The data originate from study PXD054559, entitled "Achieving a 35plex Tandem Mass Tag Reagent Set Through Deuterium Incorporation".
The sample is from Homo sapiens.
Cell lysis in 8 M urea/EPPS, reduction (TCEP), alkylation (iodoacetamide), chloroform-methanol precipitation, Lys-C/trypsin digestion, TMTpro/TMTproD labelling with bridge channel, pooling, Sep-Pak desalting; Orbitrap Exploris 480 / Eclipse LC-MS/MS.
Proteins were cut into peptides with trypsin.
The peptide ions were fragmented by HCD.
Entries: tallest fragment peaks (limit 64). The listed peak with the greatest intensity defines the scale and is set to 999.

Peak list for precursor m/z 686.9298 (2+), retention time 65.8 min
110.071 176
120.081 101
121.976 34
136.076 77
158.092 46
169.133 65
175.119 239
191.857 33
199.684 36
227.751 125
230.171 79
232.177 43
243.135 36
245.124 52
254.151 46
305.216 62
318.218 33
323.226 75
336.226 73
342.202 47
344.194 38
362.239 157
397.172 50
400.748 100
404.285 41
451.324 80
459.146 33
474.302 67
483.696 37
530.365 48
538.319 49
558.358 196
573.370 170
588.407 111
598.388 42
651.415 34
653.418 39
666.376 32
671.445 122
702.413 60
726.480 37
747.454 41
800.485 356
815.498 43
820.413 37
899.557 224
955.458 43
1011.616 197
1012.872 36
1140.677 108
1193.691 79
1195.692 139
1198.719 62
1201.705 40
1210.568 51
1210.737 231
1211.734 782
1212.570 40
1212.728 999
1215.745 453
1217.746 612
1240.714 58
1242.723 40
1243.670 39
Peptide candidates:
1) (+304.21)-GPVLEVIVSR (prob. 99%)
Error: +2.9 ppm | Bond coverage: 6 of 9
Assigned peaks: y1-NH3 at 158.092 | y1 at 175.119 | y2-NH3 at 245.124 | intact tag at 305.216 | internal-VLE at 342.202 | y3-NH3 at 344.194 | b1 at 362.239 | y4 at 474.302 | a3 at 530.365 | internal-PVLEV at 538.319 | b3 at 558.358 | y5 at 573.370 | b4 at 671.445 | y6 at 702.413 | b5 at 800.485 | y7 at 815.498 | b6 at 899.557 | y9 at 1011.616 | b9 at 1198.719